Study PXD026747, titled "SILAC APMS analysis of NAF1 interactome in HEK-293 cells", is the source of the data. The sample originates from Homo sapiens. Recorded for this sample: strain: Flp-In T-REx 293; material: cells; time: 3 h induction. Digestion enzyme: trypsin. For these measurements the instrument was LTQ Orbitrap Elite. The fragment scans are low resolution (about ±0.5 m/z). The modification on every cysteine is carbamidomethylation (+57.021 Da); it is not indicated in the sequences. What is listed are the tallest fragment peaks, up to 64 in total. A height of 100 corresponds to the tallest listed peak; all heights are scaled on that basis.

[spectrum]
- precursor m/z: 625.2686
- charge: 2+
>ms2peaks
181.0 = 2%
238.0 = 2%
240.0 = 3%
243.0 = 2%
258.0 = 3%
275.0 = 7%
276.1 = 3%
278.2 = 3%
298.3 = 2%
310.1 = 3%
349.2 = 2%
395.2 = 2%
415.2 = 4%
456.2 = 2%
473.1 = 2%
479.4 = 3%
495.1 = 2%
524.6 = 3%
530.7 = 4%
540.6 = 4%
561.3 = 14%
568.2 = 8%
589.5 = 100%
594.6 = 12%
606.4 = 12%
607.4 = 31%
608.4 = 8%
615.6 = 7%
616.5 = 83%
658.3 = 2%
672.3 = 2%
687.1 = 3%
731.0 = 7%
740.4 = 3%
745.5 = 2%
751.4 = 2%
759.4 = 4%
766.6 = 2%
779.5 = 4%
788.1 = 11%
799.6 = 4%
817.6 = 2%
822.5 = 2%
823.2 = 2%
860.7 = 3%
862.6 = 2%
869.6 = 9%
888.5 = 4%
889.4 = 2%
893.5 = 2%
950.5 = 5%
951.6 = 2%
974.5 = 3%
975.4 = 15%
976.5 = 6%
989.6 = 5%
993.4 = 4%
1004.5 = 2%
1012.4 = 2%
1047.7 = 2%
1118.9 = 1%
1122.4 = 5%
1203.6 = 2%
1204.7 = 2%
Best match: NCSETQYESK[Label:2H(4)] 99%
Theoretical neutral mass: 1248.5230 Da | Precursor mass error: -0.3 ppm | Explained intensity: 30% | Bond coverage: 5 of 9 | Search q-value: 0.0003 | Protein: 14-3-3 protein gamma (YWHAG, P61981) | Residues: 111-120 | Taxon: Homo sapiens | Precursor neutral mass: 1248.523 Da | Residues whose order the peaks leave open: Q6-K10
Peak annotations: 616.5 is precursor-H2O 2+, 975.4 is y8, 568.2 is y9 2+, 275.0 is b2, 976.5 is y8 isotope, 759.4 is y6, 888.5 is y7, 258.0 is b2-NH3, 658.3 is y5, 473.1 is b4-H2O, 889.4 is y7 isotope